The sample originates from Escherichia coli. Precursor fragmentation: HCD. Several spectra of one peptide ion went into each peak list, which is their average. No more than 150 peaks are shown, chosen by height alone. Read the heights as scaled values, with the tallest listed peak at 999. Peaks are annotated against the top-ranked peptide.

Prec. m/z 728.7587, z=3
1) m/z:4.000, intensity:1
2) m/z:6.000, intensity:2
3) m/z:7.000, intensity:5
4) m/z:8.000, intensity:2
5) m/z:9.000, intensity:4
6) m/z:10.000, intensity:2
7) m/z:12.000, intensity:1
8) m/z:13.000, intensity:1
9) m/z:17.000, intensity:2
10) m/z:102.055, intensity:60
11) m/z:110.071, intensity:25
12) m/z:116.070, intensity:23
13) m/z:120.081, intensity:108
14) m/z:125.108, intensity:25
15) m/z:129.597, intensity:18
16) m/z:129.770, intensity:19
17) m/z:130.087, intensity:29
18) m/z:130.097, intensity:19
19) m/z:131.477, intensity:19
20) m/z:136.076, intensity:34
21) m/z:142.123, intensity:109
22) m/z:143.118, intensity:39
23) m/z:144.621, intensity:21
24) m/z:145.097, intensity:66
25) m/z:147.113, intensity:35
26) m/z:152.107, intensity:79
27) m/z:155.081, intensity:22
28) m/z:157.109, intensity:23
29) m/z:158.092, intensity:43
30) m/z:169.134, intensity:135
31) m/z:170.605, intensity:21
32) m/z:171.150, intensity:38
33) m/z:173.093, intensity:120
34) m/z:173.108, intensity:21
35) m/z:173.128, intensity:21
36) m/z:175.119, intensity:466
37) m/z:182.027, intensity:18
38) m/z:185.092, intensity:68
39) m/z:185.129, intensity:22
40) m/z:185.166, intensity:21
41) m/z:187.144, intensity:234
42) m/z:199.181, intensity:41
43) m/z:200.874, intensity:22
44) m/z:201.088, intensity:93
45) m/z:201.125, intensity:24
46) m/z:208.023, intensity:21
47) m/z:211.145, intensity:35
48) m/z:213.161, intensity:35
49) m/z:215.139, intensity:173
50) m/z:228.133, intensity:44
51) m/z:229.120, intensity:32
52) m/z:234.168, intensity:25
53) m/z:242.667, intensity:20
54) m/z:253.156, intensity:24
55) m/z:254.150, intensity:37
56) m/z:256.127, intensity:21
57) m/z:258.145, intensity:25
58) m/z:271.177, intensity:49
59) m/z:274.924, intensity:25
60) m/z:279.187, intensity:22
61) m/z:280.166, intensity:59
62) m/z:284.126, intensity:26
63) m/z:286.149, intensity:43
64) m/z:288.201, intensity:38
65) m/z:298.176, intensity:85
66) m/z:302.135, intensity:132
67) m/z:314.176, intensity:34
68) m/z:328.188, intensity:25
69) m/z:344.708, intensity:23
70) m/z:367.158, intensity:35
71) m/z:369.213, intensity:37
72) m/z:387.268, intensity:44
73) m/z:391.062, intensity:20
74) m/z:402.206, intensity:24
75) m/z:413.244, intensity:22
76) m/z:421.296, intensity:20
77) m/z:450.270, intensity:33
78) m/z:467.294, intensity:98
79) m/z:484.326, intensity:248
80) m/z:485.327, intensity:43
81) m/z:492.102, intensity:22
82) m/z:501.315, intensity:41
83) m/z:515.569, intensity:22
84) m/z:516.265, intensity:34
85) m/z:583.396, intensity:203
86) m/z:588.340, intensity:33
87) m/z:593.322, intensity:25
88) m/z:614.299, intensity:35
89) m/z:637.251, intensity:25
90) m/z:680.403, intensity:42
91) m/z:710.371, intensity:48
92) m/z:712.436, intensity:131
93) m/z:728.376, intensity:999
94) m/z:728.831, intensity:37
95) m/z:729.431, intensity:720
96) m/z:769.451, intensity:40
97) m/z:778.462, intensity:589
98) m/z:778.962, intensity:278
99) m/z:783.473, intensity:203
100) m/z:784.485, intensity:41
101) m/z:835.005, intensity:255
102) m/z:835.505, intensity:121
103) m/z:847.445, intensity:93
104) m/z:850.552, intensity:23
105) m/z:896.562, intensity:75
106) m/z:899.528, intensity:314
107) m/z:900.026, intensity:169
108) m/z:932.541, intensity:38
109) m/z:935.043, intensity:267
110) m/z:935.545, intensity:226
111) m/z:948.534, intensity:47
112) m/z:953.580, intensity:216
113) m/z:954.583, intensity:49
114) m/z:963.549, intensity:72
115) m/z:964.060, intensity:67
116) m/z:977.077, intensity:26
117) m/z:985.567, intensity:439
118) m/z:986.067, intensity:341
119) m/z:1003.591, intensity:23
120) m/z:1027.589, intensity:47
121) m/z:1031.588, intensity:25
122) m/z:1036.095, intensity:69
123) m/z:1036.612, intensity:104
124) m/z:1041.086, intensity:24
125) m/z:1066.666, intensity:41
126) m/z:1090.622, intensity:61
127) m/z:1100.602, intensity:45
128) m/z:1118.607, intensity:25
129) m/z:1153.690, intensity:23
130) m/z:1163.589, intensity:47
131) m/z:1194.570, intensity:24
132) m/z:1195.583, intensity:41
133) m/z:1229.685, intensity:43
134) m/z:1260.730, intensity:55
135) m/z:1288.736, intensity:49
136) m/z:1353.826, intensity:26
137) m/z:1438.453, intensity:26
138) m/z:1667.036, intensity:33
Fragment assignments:
102.06  imm E
145.10  int(TA-CO)
155.08  int(TA-H2O)
157.11  y1-H2O
158.09  y1-NH3
173.09  int(TA)
173.13  int(SL-CO)
175.12  y1
185.13  int(IA)
185.17  int(VI-CO)
187.14  a2
201.09  int(AE)
201.13  int(SL)
211.15  int(LP)
213.16  int(VI)
215.14  b2
242.67  y4^2+
258.15  int(SLG)
271.18  y2-NH3
284.13  int(TAE-H2O)
288.20  y2
298.18  b3-H2O
302.14  int(TAE)
314.18  int(AEL)
369.21  b4-H2O
387.27  y3
467.29  y4-NH3
484.33  y4
485.33  y4 iso1
516.27  b5
583.40  y5
588.34  y11^2+
680.40  y13^2+
769.45  y15-H2O^2+
778.46  y15^2+
778.96  y15^2+ iso1
835.01  y16^2+
835.51  y16^2+ iso1
899.53  y17^2+
900.03  y17^2+ iso1
935.04  y18^2+
935.55  y18^2+ iso1
985.57  y19^2+
986.07  y19^2+ iso1
1027.59  y20-NH3^2+
1036.10  y20^2+
1036.61  y20^2+ iso1
1229.69  y12-NH3
Possible peptides:
1) LTTAELPVIASLGIAEVPVIR with a sodium ion in place of a proton (+21.982 Da); the site is not settled (confidence 99%)